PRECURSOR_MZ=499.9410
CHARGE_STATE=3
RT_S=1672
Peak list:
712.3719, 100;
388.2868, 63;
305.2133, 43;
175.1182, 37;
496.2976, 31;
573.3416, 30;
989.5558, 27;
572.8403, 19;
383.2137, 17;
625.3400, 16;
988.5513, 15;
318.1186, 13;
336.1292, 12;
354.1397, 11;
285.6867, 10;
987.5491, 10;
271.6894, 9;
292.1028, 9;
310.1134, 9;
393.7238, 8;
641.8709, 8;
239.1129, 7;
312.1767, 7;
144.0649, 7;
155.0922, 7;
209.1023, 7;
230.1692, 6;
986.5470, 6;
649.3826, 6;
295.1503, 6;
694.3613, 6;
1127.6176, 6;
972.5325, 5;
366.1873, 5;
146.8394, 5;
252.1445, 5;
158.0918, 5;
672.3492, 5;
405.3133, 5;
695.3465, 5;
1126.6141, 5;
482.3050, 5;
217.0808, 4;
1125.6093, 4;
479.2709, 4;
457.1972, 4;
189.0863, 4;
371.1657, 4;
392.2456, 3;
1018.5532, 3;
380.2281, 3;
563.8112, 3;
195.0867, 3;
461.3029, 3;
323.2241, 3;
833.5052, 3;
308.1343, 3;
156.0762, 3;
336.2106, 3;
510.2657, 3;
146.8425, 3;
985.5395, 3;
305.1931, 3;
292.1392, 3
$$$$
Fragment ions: [(175.1182, "y1"), (312.1767, "y2"), (383.2137, "y3"), (496.2976, "y4"), (625.3400, "y5"), (712.3719, "y6"), (572.8403, "y7++"), (217.0808, "b2"), (354.1397, "b3"), (393.7238, "b4++"), (158.0918, "y1-NH3"), (295.1503, "y2-NH3"), (366.1873, "y3-NH3"), (479.2709, "y4-NH3"), (694.3613, "y6-H2O"), (695.3465, "y6-NH3"), (336.1292, "b3-H2O"), (189.0863, "a2"), (209.1023, "int(AH)"), (239.1129, "int(TH)"), (649.3826, "int(K(+304.21)SE)"), (305.2133, "intact tag")]
Sequence: DTHK(+304.21)SEIAHR
Match confidence: near certain, 99%
Competing matches: none close
Molecular formula: C57[13C]7H105N19[15N]2O20 | Share of listed intensity explained: 52% | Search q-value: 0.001 | Protein's organism: Bos taurus | Measured neutral mass: 1496.801 Da

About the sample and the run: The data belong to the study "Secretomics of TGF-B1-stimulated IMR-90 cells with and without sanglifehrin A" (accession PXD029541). Sampled organism(s): Homo sapiens. Conditioned medium (secretome) of IMR-90 fibroblasts; trypsin digestion, TMT labelling, pooling and fractionation; LC-MS/MS on an Orbitrap Fusion Lumos. Sample details: strain: IMR-90; material: lung fibroblast culture supernatant (secretome); method: TMT multiplexed, Orbitrap Fusion Lumos; extract: tryptic peptides. The digesting enzyme was trypsin.